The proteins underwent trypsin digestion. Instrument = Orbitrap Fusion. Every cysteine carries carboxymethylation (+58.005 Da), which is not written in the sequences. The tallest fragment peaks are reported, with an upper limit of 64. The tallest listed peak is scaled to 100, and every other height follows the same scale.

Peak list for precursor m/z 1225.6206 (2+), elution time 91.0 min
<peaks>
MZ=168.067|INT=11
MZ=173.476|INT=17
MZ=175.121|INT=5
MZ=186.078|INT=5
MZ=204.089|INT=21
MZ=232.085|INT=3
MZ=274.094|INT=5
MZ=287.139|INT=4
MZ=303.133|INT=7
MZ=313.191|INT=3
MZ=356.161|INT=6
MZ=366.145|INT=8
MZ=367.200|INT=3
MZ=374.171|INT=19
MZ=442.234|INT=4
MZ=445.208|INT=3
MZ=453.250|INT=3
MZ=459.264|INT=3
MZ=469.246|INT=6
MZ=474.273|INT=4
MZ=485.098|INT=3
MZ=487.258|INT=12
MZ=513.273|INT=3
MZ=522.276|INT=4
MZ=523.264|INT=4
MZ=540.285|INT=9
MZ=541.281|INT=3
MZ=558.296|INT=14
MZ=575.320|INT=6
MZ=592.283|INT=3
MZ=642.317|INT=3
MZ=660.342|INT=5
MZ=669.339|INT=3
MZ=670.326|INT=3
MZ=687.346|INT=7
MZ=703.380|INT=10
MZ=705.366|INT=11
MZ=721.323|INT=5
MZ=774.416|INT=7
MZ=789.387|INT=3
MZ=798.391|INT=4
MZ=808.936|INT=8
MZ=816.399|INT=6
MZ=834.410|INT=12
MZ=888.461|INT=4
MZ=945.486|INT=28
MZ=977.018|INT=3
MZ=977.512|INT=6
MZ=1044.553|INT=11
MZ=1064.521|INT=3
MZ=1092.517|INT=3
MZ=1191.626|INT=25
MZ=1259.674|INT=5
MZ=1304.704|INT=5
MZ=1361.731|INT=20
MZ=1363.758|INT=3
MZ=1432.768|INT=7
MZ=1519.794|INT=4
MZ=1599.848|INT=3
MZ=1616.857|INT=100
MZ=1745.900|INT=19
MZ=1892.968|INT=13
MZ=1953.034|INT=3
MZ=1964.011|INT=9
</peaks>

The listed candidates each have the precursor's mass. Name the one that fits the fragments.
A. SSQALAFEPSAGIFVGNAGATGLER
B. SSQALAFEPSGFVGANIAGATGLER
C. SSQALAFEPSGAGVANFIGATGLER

A fits best.

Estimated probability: 0.99
Matched peaks:
175.121  y1
287.139  y2-NH3
303.133  b3
313.191  int(QAL)
356.161  b4-H2O
374.171  b4
459.264  a5
469.246  b5-H2O
474.273  y4
487.258  b5
540.285  b6-H2O
558.296  b6
575.320  y5
687.346  b7-H2O
703.380  y7
705.366  b7
774.416  y8
808.936  y17++
816.399  b8-H2O
834.410  b8
888.461  y9
945.486  y10
1044.553  y11
1191.626  y12
1304.704  y13
1361.731  y14
1432.768  y15
1519.794  y16
1616.857  y17
1745.900  y18
1892.968  y19
1964.011  y20